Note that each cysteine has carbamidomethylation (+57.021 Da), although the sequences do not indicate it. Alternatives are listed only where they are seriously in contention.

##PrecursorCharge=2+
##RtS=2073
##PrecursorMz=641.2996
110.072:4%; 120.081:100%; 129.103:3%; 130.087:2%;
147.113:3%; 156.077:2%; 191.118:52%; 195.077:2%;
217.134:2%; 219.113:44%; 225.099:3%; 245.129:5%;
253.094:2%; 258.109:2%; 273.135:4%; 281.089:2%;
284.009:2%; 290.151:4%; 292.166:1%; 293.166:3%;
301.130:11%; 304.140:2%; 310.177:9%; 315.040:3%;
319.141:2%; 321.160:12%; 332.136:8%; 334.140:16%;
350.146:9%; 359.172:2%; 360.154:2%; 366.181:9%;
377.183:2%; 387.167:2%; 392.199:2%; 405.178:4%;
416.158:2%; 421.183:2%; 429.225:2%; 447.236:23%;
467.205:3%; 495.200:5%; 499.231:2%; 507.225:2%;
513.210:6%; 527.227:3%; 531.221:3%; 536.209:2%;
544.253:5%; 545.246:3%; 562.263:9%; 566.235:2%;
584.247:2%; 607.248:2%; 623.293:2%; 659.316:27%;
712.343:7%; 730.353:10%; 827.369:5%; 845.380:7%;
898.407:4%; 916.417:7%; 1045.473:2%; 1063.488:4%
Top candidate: FAFADAPN[Deamidated]HYK, firm
Modified residues: deamidation on N8
Formula: C61H80N14O17
Calculated mass: 1280.5826 Da
Error: +1.6 ppm
Share of listed intensity explained: 81%
Taxon: Homo sapiens
Observed mass: 1280.585 Da
Assigned peaks: 147.113 (y1+); 310.177 (y2+); 447.236 (y3+); 562.263 (y4+); 659.316 (y5+); 730.353 (y6+); 845.380 (y7+); 916.417 (y8+); 1063.488 (y9+); 219.113 (b2+); 366.181 (b3+); 129.103 (y1-H2O+); 130.087 (y1-NH3+); 292.166 (y2-H2O+); 429.225 (y3-H2O+); 544.253 (y4-H2O+); 827.369 (y7-H2O+); 898.407 (y8-H2O+); 1045.473 (y9-H2O+); 191.118 (a2+); 225.099 (int N[Deamidated]H-CO); 253.094 (int N[Deamidated]H); 258.109 (int ADA); 273.135 (int HY-CO); 290.151 (int AFA); 301.130 (int HY); 334.140 (int FAD); 350.146 (int PN[Deamidated]H); 405.178 (int AFAD); 416.158 (int N[Deamidated]HY); 421.183 (int APN[Deamidated]H); 513.210 (int PN[Deamidated]HY); 110.072 (immonium H); 120.081 (immonium F)

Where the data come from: The sample was obtained from Homo sapiens. Enzyme used for proteolysis: trypsin. Fragmentation: HCD.